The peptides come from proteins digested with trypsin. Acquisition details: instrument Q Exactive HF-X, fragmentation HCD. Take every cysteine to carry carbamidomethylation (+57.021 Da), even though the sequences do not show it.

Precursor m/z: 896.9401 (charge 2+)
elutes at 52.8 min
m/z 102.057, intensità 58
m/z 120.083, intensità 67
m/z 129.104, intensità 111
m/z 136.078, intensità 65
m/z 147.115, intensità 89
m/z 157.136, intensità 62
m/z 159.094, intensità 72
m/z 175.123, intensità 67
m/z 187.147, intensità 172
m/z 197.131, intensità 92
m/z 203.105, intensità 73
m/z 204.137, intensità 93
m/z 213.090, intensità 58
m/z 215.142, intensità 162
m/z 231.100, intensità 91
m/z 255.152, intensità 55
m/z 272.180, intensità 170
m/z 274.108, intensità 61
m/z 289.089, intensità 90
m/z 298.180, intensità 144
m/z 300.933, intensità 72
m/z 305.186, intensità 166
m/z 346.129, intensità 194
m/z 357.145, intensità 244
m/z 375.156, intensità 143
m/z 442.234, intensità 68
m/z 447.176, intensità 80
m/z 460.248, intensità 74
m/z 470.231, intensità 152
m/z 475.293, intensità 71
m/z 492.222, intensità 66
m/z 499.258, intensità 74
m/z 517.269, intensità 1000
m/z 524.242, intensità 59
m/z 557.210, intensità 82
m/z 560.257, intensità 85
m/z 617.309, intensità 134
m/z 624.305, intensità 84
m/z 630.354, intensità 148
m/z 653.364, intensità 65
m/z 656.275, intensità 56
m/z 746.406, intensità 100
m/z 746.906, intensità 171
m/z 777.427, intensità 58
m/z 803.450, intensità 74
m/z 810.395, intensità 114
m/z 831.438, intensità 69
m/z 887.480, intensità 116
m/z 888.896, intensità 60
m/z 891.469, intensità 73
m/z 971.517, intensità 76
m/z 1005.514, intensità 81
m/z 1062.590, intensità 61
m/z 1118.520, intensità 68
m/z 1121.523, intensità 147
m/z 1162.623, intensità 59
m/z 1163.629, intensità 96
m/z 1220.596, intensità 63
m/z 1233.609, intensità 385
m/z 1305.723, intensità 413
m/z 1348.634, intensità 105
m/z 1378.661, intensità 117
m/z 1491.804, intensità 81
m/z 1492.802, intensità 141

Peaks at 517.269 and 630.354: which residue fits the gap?
With a residue mass of 113.084, leucine or isoleucine (L/I) matches the gap of 113.085.

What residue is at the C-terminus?
Lysine, i.e. K.

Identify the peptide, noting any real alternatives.
ITTEDPMNNFLPDTGK - high, 99%

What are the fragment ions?
- 102.057: imm. E
- 120.083: imm. F
- 129.104: y1-H2O
- 147.115: y1
- 187.147: a2
- 197.131: b2-H2O
- 203.105: internal TT
- 204.137: y2
- 213.090: internal DP
- 215.142: b2
- 231.100: internal TE
- 274.108: internal DTG
- 298.180: b3-H2O
- 305.186: y3
- 346.129: internal TED
- 447.176: internal TTED
- 499.258: y5-H2O
- 517.269: y5
- 617.309: y11++
- 630.354: y6
- 777.427: y7
- 891.469: y8
- 1005.514: y9
- 1233.609: y11
- 1348.634: y12

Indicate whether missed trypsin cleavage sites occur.
Missed sites: 0.

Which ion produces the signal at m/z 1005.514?
m/z 1005.514 is identified as y9, representing the last 9 residues (NNFLPDTGK), charge 1+.

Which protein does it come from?
Pyruvate carboxylase (RAK27_16805, A0AAW9K6R5, Carnobacterium maltaromaticum), residues 343 to 358; it is shared, with other genes numbering 2.

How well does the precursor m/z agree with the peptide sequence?
Error +17.1 ppm vs. calculated m/z 896.9247.